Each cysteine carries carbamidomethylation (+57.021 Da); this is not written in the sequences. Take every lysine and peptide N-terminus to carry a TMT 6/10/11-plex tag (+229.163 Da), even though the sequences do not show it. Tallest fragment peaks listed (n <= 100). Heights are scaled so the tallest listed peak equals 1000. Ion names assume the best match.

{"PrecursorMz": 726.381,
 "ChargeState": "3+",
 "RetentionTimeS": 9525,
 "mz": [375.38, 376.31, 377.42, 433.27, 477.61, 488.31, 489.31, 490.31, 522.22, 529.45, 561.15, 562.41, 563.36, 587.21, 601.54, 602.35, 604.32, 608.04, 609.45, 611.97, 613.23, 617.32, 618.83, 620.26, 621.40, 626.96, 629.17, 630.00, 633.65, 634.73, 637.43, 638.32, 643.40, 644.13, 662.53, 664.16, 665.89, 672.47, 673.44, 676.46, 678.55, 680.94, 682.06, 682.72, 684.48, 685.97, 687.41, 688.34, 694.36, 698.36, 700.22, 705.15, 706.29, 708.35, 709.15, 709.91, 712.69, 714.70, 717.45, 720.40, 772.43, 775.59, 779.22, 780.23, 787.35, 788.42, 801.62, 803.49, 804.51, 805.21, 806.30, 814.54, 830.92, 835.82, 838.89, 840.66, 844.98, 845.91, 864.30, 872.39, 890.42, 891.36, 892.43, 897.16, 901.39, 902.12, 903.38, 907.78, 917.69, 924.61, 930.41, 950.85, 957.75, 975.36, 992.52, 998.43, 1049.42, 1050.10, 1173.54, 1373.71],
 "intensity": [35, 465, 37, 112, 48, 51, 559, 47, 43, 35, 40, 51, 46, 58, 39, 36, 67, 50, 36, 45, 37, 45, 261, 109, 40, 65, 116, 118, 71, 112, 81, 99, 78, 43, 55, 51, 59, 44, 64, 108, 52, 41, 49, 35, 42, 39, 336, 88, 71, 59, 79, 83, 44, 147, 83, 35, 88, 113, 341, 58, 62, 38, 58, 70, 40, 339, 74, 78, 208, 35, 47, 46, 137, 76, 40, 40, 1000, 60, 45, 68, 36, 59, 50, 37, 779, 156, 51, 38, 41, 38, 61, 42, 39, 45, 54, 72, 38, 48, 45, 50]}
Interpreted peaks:
376.31: y1+
489.31: y2+
717.45: y4+
804.51: y5+
930.41: b6+
1373.71: b10+
687.41: b10++
788.42: b12++
844.98: b13++
901.39: b14++
377.42: y1+ isotope
490.31: y2+ isotope
Top candidate: SQENLEDNDVSDILK (confidence 99%)
Mods: only the fixed ones; Elemental formula: C86[13C]8H155N21[15N]2O35; Monoisotopic mass: 2176.1265 Da; Cleavages seen: 6 of 14; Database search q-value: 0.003; Protein match: RWD domain-containing protein 1 (Rwdd1, Q99ND9); Position in protein: 71-85; Protein's organism: Rattus norvegicus; Observed mass: 2176.121 Da

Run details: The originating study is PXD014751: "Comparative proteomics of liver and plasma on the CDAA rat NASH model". Organism: Rattus norvegicus. Sample details: strain: Han Wistar (RjHan:WI); time: 12 weeks on diet; diet: CDAA and CSAA animals mixed in one TMT plex. Enzymatic digestion was performed using trypsin. Mass spectrometer Orbitrap Fusion Lumos, fragmentation CID. Fragment m/z values are accurate only to about 0.5.